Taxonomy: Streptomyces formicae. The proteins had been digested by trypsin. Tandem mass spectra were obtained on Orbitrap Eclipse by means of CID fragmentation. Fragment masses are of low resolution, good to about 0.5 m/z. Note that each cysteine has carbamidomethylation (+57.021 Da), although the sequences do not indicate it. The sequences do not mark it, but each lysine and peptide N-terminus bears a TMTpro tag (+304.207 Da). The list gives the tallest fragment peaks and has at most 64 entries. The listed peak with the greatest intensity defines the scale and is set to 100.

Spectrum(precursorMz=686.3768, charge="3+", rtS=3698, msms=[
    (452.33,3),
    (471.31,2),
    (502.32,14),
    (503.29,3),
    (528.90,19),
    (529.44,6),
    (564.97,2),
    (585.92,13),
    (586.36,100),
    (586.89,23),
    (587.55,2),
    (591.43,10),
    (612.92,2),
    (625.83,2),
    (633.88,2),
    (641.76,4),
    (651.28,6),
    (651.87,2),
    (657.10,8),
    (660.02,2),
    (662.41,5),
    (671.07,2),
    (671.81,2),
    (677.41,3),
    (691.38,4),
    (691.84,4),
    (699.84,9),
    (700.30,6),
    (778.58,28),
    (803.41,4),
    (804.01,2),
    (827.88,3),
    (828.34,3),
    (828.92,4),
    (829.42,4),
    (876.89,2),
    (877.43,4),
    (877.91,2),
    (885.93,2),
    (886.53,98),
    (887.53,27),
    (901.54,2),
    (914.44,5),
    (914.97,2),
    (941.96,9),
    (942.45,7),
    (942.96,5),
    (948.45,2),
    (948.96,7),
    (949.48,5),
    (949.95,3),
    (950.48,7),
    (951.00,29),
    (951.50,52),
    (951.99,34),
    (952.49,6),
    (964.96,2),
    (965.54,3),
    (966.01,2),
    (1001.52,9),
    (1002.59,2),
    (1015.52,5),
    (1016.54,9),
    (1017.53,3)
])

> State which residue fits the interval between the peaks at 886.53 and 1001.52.
The step is 114.99; aspartate (D) has residue mass 115.03 and matches it.

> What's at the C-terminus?
R, that is, arginine.

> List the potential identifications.
FGKDDPATDVVER
Est. probability: 99%
Alternatives: nothing close

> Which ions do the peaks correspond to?
ion	m/z
b1	452.33
y4	502.32
y4 13C	503.29
b4²⁺	528.90
b5²⁺	586.36
b9²⁺	778.58
y8	886.53
y8 13C	887.53
b12²⁺	941.96
y9	1001.52
y9 13C	1002.59

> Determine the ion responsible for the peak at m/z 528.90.
The signal at m/z 528.90 corresponds to b4²⁺, namely the first 4 residues (FGKD), charge 2+.

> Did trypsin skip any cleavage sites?
Uncut after K3; total 1.

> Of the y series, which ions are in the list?
y4, y8 and y9.